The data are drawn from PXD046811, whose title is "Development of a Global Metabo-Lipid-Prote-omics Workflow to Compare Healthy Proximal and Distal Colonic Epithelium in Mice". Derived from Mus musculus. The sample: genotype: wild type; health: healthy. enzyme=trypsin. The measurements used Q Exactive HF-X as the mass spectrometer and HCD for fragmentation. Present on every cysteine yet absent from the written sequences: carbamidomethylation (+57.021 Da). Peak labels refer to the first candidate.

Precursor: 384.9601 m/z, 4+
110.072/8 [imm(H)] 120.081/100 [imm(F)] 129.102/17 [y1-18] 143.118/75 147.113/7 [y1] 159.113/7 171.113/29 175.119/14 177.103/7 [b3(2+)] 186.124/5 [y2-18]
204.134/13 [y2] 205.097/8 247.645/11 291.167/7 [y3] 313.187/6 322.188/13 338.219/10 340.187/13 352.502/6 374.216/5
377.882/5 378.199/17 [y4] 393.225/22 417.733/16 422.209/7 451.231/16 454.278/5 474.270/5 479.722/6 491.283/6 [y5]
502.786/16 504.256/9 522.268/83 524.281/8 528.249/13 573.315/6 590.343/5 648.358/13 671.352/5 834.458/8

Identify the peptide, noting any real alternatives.
HKSDFGKFVLSSGK
Confidence: 99%
Close rivals: nothing close

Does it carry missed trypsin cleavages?
2, on the C-terminal side of K2 and K7.